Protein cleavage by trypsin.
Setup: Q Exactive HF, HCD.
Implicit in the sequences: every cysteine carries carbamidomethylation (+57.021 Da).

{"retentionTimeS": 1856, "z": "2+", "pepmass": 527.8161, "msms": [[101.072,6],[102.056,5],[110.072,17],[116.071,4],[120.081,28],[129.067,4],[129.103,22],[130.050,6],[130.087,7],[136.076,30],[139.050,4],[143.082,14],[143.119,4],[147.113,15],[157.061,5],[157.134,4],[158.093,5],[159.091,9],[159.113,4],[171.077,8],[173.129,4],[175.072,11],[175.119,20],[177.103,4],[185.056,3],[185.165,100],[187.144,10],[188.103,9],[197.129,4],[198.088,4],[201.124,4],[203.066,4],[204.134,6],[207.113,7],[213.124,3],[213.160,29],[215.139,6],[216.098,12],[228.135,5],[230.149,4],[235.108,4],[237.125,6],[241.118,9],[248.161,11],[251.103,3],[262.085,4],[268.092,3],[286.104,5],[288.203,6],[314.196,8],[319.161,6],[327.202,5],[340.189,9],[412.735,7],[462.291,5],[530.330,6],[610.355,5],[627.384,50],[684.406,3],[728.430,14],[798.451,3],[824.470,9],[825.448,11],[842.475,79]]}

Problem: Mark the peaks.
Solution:
185.165: a(2)
842.475: y(7)
627.384: y(5)
213.160: b(2)
175.119: y(1)
728.430: y(6)
216.098: int NT
825.448: y(7)-NH3
188.103: int NT-CO
340.189: int PEI
824.470: y(7)-H2O
314.196: y(5)++
412.735: y(7)-H2O++
530.330: y(4)
288.203: y(2)
228.135: int IN
610.355: y(5)-NH3
327.202: b(3)
158.093: y(1)-NH3
102.056: immonium E
198.088: int NT-H2O

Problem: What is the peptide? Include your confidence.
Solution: VINTPEILR
Reliability: secure

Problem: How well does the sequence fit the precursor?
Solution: The theoretical value, m/z 527.8164, yields a relative error of -0.6 ppm.

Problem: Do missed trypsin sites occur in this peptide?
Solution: No missed sites.

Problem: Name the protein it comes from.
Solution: Disintegrin and metalloproteinase domain-containing protein 19 (ADAM19, Q9H013), residues 776 to 784.